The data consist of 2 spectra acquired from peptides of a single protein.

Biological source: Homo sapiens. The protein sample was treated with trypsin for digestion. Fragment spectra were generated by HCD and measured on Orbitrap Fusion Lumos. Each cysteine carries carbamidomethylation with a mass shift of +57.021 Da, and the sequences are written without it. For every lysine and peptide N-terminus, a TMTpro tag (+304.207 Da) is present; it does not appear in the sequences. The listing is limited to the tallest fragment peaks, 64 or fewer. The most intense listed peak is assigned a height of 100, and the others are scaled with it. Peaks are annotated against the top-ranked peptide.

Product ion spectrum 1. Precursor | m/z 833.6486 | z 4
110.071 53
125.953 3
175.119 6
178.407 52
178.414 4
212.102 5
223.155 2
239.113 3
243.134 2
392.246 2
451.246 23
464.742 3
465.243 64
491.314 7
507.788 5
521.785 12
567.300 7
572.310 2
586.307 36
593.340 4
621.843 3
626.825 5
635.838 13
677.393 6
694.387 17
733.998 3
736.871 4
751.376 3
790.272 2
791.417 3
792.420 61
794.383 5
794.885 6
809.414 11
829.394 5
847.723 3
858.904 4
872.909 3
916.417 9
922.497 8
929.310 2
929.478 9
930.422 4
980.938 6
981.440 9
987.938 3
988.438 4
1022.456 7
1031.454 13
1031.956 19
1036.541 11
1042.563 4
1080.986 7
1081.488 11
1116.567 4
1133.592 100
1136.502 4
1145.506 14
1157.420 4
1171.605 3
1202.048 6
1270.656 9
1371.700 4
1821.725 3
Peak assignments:
175.119 y1
593.340 y5
694.387 y6
809.414 y7
922.497 y8
1036.541 y9
1133.592 y10
567.300 y10 2+
1371.700 y12
872.909 y15 2+
930.422 y16 2+
987.938 y17 2+
1080.986 y19 2+
1145.506 y20 2+
1202.048 y21 2+
392.246 b1
491.314 b2
677.393 b3
792.420 b4
929.478 b5
465.243 b5 2+
1042.563 b6
521.785 b6 2+
1171.605 b7
586.307 b7 2+
635.838 b8 2+
736.871 b10 2+
794.383 b11 2+
858.904 b12 2+
916.417 b13 2+
980.938 b14 2+
1031.454 b15 2+
1116.567 y10-NH3
1136.502 y20-H2O 2+
1022.456 b15-H2O 2+
829.394 precursor-NH3 4+
212.102 int PN
239.113 int TH
243.134 int IE
110.071 Imm-H
794.885 b11 2+ M+1
981.440 b14 2+ M+1
988.438 y17 2+ M+1
1031.956 b15 2+ M+1
1081.488 y19 2+ M+1
Likeliest peptide: SVWDHIEVSDDEDETHPNIDTASLFR (confidence 0.99)

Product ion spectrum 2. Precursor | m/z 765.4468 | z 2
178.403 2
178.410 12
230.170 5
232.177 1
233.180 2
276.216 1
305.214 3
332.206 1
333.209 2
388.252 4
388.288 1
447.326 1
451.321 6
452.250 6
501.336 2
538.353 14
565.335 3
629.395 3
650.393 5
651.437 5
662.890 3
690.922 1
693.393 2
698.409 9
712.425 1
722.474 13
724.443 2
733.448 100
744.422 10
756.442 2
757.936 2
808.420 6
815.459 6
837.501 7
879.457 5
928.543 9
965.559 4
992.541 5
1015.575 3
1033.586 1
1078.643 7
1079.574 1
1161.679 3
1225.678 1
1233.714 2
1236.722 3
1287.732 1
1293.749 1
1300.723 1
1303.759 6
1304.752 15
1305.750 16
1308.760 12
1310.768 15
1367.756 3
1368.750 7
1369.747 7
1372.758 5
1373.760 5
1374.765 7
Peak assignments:
451.321 y1
538.353 y2
651.437 y3
722.474 y4
837.501 y5
965.559 y6
1078.643 y7
452.250 b1
565.335 b2
693.393 b3
808.420 b4
879.457 b5
992.541 b6
1079.574 b7
501.336 b2-CH4SO
629.395 b3-CH4SO
744.422 b4-CH4SO
815.459 b5-CH4SO
928.543 b6-CH4SO
1015.575 b7-CH4SO
733.448 precursor-CH4SO 2+
756.442 precursor-H2O 2+
305.214 intact tag
Likeliest peptide: M(+15.99)LQDAISK (confidence 0.99)

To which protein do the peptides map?
Hsp90 co-chaperone Cdc37 (CDC37, Q16543).

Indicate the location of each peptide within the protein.
SVWDHIEVSDDEDETHPNIDTASLFR (5-30), MLQDAISK (316-323).

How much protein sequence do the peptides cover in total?
34/378 residues (9%).